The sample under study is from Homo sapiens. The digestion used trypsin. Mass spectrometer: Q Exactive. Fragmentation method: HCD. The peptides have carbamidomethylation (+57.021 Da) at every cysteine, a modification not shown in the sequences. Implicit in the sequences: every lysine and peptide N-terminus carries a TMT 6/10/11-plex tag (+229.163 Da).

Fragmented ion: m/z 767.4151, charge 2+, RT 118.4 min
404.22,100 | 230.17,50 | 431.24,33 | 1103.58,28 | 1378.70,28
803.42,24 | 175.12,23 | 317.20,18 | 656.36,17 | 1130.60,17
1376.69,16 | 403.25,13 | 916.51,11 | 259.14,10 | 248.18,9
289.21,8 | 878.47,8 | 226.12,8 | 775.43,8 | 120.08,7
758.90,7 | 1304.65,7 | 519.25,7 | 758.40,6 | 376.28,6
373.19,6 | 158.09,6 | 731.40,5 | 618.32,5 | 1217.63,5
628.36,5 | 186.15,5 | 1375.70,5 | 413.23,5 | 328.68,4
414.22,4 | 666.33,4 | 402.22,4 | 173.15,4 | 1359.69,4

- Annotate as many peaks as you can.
  404.22 is y4; 230.17 is cleaved tag; 431.24 is b2; 1103.58 is y10; 803.42 is b5; 175.12 is y1; 317.20 is b1; 656.36 is b4; 1130.60 is b8; 403.25 is a2; 916.51 is b6; 259.14 is y2-NH3; 289.21 is a1; 878.47 is y8; 226.12 is int PQ; 775.43 is a5; 120.08 is immonium F; 758.90 is parent-NH3^2+; 519.25 is y5; 758.40 is parent-H2O^2+; 373.19 is int PQF; 158.09 is y1-NH3; 731.40 is y7; 618.32 is y6; 1217.63 is y11; 628.36 is a4; 413.23 is b2-H2O; 414.22 is b2-NH3

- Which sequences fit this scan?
  SNPQFIVDGATR
Chance of being right: 0.99

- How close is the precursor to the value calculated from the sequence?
  Theoretical m/z = 767.4148, thus error = +0.4 ppm.

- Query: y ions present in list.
  y1, y4, y5, y6, y7, y8, y10 and y11.

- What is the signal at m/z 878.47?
  The peak at m/z 878.47 is the ion y8, which here means the last 8 residues (FIVDGATR), charge 1+.

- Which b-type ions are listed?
  b1, b2, b4, b5, b6 and b8.